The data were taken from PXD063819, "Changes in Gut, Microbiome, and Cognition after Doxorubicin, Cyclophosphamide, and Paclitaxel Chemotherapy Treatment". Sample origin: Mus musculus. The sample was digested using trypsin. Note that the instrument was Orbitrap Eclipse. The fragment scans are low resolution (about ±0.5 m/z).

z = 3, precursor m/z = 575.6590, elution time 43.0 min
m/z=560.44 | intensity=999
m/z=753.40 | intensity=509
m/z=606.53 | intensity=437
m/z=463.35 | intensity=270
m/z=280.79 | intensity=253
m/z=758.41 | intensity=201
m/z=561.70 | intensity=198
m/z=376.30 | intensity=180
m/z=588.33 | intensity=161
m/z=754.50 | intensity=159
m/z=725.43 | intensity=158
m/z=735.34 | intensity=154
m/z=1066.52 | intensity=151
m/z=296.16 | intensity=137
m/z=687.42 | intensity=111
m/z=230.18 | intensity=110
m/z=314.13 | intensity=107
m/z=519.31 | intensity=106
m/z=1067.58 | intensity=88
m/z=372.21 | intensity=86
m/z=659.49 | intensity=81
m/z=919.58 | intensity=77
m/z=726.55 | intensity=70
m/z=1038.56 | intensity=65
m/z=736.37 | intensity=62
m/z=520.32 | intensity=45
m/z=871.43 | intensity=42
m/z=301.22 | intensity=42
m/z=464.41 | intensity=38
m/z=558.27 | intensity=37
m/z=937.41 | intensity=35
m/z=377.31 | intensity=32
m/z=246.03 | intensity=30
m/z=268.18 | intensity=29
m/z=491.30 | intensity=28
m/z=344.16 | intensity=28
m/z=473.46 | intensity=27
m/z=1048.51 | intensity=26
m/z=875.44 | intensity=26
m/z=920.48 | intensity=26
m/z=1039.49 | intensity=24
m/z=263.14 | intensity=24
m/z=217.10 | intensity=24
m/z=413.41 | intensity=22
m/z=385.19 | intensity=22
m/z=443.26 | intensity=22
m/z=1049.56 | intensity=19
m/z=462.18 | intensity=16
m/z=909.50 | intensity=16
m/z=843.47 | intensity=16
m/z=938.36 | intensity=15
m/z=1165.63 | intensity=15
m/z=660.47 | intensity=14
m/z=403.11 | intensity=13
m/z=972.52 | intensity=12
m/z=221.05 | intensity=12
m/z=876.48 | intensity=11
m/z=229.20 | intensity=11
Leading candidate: (+229.16)-AAFSFPSEVPSK(+229.16)
ID confidence: 99%
Calculated mass: 1723.9551 Da; Precursor mass error: +0.1 ppm; Cleavages seen: 11 of 11; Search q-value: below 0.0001; Source protein: Lactase/phlorizin hydrolase (Lct, F8VPT3); Location: 871-882; Organism: Mus musculus; Order not shown by the fragments: none
Identified fragments: y1 376.30, y2 463.35, y3++ 280.79, y4 659.49, y6 875.44, y7 972.52, b1 301.22, b2 372.21, b3 519.31, b4 606.53, b5 753.40, b7 937.41, b8 1066.52, b9 1165.63, b4-H2O 588.33, b5-H2O 735.34, b7-H2O 919.58, b8-H2O 1048.51, a3 491.30, a5 725.43, y3 or y8++ 560.44, y1 isotope 377.31, y2 isotope 464.41, b3 isotope 520.32, y4 isotope 660.47, b5-H2O isotope 736.37, b5 isotope 754.50, y6 isotope 876.48, b7-H2O isotope 920.48, b7 isotope 938.36, b8-H2O isotope 1049.56, b8 isotope 1067.58